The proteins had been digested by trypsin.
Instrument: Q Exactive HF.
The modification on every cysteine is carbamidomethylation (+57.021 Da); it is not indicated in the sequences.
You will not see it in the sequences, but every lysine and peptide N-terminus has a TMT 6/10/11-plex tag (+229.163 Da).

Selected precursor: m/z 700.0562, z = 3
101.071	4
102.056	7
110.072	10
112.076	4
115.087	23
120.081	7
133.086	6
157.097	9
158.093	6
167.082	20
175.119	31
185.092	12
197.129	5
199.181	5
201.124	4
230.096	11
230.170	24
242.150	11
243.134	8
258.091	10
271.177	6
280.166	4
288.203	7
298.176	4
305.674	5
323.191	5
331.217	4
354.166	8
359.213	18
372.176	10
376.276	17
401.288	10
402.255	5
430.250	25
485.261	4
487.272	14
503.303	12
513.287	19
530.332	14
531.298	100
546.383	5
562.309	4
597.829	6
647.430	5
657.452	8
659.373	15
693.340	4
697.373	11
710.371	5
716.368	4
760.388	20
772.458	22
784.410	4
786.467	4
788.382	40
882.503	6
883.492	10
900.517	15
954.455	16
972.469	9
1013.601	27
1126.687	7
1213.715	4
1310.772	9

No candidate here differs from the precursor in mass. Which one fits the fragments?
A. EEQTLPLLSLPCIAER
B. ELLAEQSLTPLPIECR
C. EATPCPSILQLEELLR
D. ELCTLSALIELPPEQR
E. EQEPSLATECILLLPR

Candidate C: EATPCPSILQLEELLR.

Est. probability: 0.99
Annotated peaks:
y1 175.119
y2 288.203
y3 401.288
y4 530.332
y5 659.373
y6 772.458
y7 900.517
y8 1013.601
y9 1126.687
y10 1213.715
y11 1310.772
b1 359.213
b2 430.250
b3 531.298
b5 788.382
b7 972.469
y1-NH3 158.093
y2-NH3 271.177
y7-H2O 882.503
y7-NH3 883.492
b3-H2O 513.287
b7-H2O 954.455
a1 331.217
a2 402.255
a3 503.303
a5 760.388
internal PS-CO 157.097
internal PS-H2O 167.082
internal PS 185.092
internal SI 201.124
internal PC-CO 230.096
internal LQ 242.150
internal LE 243.134
internal PC 258.091
internal PSI-H2O 280.166
internal PSI 298.176
internal LEE-H2O 354.166
internal LEE 372.176
internal LEEL 485.261
immonium Q 101.071
immonium E 102.056
intact tag 230.170